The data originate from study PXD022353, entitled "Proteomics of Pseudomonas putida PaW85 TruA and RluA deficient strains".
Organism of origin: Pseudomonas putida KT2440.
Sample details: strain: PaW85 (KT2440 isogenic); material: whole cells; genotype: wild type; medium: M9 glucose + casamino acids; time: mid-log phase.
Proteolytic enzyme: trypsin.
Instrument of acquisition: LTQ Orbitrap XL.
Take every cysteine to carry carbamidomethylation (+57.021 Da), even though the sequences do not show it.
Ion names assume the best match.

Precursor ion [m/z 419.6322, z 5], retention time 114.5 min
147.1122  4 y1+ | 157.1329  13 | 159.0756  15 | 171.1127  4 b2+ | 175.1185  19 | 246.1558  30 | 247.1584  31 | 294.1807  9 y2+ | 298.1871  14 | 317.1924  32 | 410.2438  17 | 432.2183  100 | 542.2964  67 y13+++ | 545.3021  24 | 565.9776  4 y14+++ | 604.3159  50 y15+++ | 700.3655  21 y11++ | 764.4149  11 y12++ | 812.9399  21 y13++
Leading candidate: IGIDAPKDVQVHREEIFK - 90%
Theoretical neutral mass: 2093.1269 Da
Error: -1.1 ppm
Backbone bonds with an ion: 8 of 17
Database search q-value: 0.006
Protein match: Translational regulator CsrA (csrA, Q88G93)
Location: 32-49
Measured neutral mass: 2093.125 Da
Order not fixed by the main ion series: I1-G2, D8-I16